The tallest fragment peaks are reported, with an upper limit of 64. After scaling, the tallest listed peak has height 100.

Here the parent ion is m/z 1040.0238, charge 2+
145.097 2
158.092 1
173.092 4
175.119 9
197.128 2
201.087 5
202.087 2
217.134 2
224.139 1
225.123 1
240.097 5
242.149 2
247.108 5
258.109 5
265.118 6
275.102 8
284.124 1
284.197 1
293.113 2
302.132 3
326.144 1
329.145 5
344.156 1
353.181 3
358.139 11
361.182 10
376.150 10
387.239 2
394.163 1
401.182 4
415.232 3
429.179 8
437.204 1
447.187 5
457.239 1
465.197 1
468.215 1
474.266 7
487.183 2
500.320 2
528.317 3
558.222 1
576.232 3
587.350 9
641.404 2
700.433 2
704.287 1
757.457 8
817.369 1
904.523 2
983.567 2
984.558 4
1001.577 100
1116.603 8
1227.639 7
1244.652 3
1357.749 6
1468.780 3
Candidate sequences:
* EYTAEQLQDPFGLLLGER - 99%
Formula: C93H143N23O31 | Theoretical neutral mass: 2078.0320 Da | Precursor error: +0.5 ppm | Share of listed intensity explained: 85%
Annotated peaks: 145.097 (internal TA-CO) | 158.092 (y1-NH3) | 173.092 (internal TA) | 175.119 (y1) | 201.087 (internal AE) | 240.097 (internal EQ-H2O) | 242.149 (internal QL) | 258.109 (internal EQ) | 265.118 (a2) | 275.102 (b2-H2O) | 284.124 (internal TAE-H2O) | 284.197 (internal GLL) | 293.113 (b2) | 302.132 (internal TAE) | 329.145 (internal AEQ) | 344.156 (y3-NH3) | 361.182 (y3) | 376.150 (b3-H2O) | 394.163 (b3) | 415.232 (internal PFGL) | 437.204 (a4) | 447.187 (b4-H2O) | 457.239 (y4-NH3) | 465.197 (b4) | 474.266 (y4) | 528.317 (internal PFGLL) | 576.232 (b5-H2O) | 587.350 (y5) | 641.404 (internal PFGLLL) | 700.433 (y6) | 704.287 (b6-H2O) | 757.457 (y7) | 817.369 (b7-H2O) | 904.523 (y8) | 983.567 (y9-H2O) | 984.558 (y9-NH3) | 1001.577 (y9) | 1116.603 (y10) | 1227.639 (y11-NH3) | 1244.652 (y11) | 1357.749 (y12) | 1468.780 (y13-NH3)

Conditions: The sample analysed here came from Priestia megaterium NBRC 15308 = ATCC 14581. Conditions of this sample: strain: NBRC 15308 (ATCC 14581). The protease used was trypsin. Spectra from Q Exactive.